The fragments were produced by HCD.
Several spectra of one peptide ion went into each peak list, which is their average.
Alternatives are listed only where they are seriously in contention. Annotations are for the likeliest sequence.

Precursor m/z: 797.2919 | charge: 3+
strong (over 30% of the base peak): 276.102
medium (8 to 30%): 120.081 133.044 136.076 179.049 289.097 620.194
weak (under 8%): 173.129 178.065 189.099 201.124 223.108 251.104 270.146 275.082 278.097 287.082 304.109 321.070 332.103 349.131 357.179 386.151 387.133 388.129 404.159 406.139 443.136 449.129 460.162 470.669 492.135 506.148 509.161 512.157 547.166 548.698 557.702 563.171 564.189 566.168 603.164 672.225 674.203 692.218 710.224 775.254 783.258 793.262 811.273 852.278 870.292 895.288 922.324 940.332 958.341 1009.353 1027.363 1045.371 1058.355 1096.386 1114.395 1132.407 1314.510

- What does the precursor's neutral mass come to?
  2388.854 Da, from (m/z − 1.00728) × 3.

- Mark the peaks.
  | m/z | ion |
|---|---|
| 179.049 | y1 +C(+57.02) |
| 276.102 | y2 +P |
| 404.159 | y3 +Q |
| 564.189 | y4 +C(+57.02) |
| 895.288 | y8 |
| 1058.355 | y9 +Y |
| 406.139 | b4 |
| 566.168 | b5 +C(+57.02) |
| 710.224 | b7 +GS |
| 811.273 | b8 +T |
| 958.341 | b9 +F |
| 1045.371 | b10 +S |
| 1132.407 | b11 +S |
| 386.151 | y3-H2O |
| 387.133 | y3-NH3 |
| 547.166 | y4-NH3 |
| 388.129 | b4-H2O |
| 692.218 | b7-H2O |
| 793.262 | b8-H2O |
| 940.332 | b9-H2O |
| 1027.363 | b10-H2O |
| 1114.395 | b11-H2O |
| 1314.510 | b13-H2O |
| 173.129 | SL-CO internal |
| 201.124 | SL internal |
| 223.108 | SY-CO internal |
| 251.104 | SY internal |
| 275.082 | GGC(+57.02) internal |
| 289.097 | C(+57.02)Q internal |
| 321.070 | C(+57.02)C(+57.02) internal |
| 332.103 | GGGC(+57.02) internal |
| 449.129 | C(+57.02)C(+57.02)Q internal |
| 506.148 | GC(+57.02)C(+57.02)Q internal |
| 120.081 | Imm-F |
| 133.044 | Imm-C(cam) |
| 136.076 | Imm-Y |

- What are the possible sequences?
  * TGSC(+57.02)C(+57.02)GSTFSSLSYGGGC(+57.02)C(+57.02)QPC(+57.02), 99%

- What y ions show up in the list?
  y1, y2, y3, y4, y8 and y9.